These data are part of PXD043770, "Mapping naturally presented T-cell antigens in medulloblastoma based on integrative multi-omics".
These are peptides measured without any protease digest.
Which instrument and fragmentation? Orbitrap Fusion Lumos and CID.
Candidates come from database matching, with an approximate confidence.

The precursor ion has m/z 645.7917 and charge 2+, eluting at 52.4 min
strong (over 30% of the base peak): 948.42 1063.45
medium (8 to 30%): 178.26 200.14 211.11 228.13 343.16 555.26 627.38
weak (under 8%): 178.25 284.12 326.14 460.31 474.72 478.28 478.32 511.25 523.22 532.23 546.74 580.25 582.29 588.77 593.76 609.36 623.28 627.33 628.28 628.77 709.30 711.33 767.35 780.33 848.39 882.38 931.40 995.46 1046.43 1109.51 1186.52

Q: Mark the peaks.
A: y_4 (580.25) | y_5 (709.30) | y_6 (780.33) | y_8 (948.42) | y_8 2+ (474.72) | y_9 (1063.45) | y_9 2+ (532.23) | y_10 2+ (588.77) | b_2 (228.13) | b_3 (343.16) | b_5 (511.25) | b_6 (582.29) | b_7 (711.33) | b_8 (848.39) | b_9 (995.46) | b_10 (1109.51) | b_10 2+ (555.26) | y_8-NH3 (931.40) | y_9-H2O 2+ (523.22) | b_2-NH3 (211.11) | b_3-NH3 (326.14) | b_10-NH3 2+ (546.74) | a_2 (200.14) | int DPA (284.12)

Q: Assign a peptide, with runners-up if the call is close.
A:
* NLDPAAEHFNY (very strong, 99%)

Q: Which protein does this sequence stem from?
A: GPN-loop GTPase 3 (GPN3, Q9UHW5), residues 38 to 48.

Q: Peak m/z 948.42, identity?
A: m/z 948.42 is assigned as y_8, that is, the last 8 residues (PAAEHFNY), charge 1+.

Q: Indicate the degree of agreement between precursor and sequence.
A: Against the calculated m/z of 645.7911, the error is +0.9 ppm.